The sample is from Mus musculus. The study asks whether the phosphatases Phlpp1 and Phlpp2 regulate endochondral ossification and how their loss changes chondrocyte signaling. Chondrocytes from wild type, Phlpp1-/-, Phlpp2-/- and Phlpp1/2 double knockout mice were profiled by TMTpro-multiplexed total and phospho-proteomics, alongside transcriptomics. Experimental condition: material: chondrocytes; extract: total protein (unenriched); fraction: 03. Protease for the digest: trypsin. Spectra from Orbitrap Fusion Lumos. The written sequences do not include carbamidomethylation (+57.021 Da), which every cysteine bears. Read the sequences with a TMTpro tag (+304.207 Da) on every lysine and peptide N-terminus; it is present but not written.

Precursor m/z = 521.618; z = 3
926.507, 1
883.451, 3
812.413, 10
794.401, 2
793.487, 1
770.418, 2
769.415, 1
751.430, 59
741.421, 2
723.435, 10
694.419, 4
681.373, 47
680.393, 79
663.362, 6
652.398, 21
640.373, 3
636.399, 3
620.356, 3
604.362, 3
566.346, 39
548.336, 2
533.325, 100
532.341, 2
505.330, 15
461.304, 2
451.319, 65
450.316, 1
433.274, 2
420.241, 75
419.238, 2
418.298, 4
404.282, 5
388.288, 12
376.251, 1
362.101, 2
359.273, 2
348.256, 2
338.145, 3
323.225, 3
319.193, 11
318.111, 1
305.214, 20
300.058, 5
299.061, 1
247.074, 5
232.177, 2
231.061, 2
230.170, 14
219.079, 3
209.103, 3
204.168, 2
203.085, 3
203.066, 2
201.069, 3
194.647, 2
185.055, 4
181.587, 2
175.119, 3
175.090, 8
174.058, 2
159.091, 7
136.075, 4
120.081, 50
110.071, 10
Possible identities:
#1 DIFAMDDK (very high, 99%)
Mods: only the fixed ones
Elemental formula: C57[13C]14H113N11[15N]4O21S
Share of listed intensity explained: 82%
Protein: Succinate--CoA ligase [GDP-forming] subunit beta, mitochondrial (Suclg2, Q9Z2I8)
Species: Mus musculus
Observed mass: 1561.832 Da
Order not fixed by the main ion series: none
Matched peaks:
mz,ion
120.08,immonium F
175.09,int. AM-CO
203.07,int. DD-CO
203.09,int. AM
219.08,int. MD-CO
231.06,int. DD
247.07,int. MD
305.21,whole tag
318.11,int. AMD
362.10,int. MDD
420.24,b1
451.32,y1
505.33,a2
533.33,b2
548.34,y2-H2O
566.35,y2
652.40,a3
663.36,y3-H2O
680.39,b3
681.37,y3
723.44,a4
751.43,b4
794.40,y4-H2O
812.41,y4
883.45,y5